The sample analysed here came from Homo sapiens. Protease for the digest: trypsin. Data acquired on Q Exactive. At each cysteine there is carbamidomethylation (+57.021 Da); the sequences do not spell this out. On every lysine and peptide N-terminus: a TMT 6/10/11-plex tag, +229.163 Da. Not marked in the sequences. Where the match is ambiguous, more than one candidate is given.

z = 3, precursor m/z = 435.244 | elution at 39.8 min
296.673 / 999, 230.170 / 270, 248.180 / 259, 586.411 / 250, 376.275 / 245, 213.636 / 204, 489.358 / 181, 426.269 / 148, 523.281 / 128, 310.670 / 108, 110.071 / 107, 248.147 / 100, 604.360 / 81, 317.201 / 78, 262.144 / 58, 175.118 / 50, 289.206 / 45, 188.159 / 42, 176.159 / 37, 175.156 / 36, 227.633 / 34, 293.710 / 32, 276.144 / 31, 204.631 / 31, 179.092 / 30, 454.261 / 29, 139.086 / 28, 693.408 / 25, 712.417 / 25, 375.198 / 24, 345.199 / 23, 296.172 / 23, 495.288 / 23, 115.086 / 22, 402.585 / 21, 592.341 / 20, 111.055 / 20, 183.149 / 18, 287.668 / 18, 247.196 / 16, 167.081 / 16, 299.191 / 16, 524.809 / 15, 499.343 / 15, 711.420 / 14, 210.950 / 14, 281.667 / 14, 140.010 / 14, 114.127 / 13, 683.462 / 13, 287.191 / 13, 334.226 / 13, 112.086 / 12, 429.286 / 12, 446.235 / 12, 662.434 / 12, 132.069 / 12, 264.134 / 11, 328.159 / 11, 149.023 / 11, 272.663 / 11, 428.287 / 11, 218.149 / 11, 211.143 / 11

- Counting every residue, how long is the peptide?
  7 amino acid residues.

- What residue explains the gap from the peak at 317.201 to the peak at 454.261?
  The gap equals 137.060 and corresponds to histidine (H), which has a residue mass of 137.059.

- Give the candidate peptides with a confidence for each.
  SHS[Phospho]PPLK
Match confidence: very high

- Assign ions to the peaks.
  110.071 = Imm-H; 227.633 = b2²⁺; 230.170 = intact tag; 262.144 = b3-H3PO4²⁺; 289.206 = a1; 293.710 = y3²⁺; 310.670 = b4-H3PO4²⁺; 317.201 = b1; 376.275 = y1; 402.585 = parent-H3PO4³⁺; 426.269 = a2; 454.261 = b2; 489.358 = y2; 523.281 = b3-H3PO4; 586.411 = y3; 683.462 = y4

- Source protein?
  Exopolyphosphatase PRUNE1 (PRUNE1, Q86TP1), residues 319 to 325.